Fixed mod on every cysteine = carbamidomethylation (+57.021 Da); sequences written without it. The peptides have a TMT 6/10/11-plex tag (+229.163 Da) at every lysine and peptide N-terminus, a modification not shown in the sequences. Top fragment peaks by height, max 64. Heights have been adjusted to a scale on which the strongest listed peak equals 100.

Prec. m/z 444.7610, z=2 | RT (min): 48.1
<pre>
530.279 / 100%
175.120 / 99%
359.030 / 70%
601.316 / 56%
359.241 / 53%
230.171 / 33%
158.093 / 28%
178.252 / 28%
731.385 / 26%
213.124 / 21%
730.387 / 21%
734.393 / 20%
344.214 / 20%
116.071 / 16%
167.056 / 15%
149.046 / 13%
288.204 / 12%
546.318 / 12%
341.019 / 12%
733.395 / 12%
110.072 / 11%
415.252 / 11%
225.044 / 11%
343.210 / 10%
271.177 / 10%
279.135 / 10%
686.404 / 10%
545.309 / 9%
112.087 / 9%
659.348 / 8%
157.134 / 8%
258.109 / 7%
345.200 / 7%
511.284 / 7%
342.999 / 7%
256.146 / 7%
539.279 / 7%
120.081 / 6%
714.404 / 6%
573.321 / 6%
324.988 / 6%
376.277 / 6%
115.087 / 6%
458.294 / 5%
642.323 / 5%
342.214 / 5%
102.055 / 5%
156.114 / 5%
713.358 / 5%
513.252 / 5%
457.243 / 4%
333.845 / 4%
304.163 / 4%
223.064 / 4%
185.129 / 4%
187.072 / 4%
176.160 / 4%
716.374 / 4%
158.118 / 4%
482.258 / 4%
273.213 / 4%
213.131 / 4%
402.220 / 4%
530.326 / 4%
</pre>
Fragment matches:
y1 +R: 175.120
y2 +I: 288.204
y3 +A: 359.241
y5 +AD: 545.309
b2 +GG: 344.214
b3 +A: 415.252
b4 +D: 530.279
b5 +A: 601.316
b6 +I: 714.404
y1-NH3: 158.093
y2-NH3: 271.177
y3-NH3: 342.214
y4-NH3: 457.243
a5: 573.321
a6: 686.404
AI-CO internal: 157.134
AI internal: 185.129
AD internal: 187.072
ADA internal: 258.109
Imm-R-NH3: 112.087
tag ion: 230.171
Candidate peptides:
1) GGADAIR: 45%
2) GGADIAR: 20%
These differ by one swap of neighbours.
Measured neutral mass: 887.507 Da

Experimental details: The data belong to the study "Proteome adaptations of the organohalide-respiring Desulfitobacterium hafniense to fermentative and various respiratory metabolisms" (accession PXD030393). The sample under study is from Desulfitobacterium hafniense DCB-2. Recorded for this sample: strain: DCB-2; material: cells; extract: OFF-Gel peptide fraction; fraction: 02. The peptides come from proteins digested with trypsin. Instrument used: Orbitrap Fusion Lumos. Fragmentation used: HCD.